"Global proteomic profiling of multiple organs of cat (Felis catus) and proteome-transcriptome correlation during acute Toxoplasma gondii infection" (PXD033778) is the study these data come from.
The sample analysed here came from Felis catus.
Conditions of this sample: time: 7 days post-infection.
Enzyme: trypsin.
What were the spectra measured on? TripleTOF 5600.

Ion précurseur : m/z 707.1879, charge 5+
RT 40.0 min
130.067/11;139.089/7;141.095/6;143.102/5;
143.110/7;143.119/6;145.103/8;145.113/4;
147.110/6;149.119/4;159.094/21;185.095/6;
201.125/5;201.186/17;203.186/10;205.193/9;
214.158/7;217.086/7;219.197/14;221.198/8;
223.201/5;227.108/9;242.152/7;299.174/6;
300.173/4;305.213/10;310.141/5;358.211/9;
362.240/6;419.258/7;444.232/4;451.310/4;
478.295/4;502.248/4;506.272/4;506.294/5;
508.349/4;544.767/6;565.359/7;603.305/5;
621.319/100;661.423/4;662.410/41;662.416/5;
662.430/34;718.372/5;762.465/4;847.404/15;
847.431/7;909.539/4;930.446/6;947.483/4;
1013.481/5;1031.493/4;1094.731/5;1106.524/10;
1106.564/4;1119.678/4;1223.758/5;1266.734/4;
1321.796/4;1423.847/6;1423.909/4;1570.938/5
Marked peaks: 621.319 [b4], 159.094 [imm. W], 847.404 [b6], 1106.524 [b9], 305.213 [cleaved tag], 565.359 [y3], 419.258 [b2], 362.240 [b1], 930.446 [b7-H2O], 299.174 [internal GIQ], 1423.847 [y8], 1223.758 [y6], 506.294 [b3], 662.416 [y4], 718.372 [b5], 1570.938 [y9], 603.305 [b4-H2O], 1094.731 [y5], 1031.493 [b8-H2O], 451.310 [y1], 478.295 [a3], 762.465 [internal TVEK(itraq8)], 661.423 [internal VEK(itraq8)], 508.349 [y2]
Shortlist:
#1 (itraq8)-GGSDPETTGIQIWSEVFTVEK(itraq8)PGGK(itraq8) [99%]
Modified residues: an iTRAQ 8-plex tag on the N-terminus, an iTRAQ 8-plex tag on K21 and an iTRAQ 8-plex tag on K25 | Chemical formula: C137[13C]21H251N38[15N]3O49 | Monoisotopic mass: 3530.9025 Da | Intensity explained: 44% | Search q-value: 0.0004 | Protein match: GB1/RHD3-type G domain-containing protein (ATL3, A0ABI8AGF4) | Protein positions: 92-116 | Protein's organism: Felis catus | Neutral mass: 3530.903 Da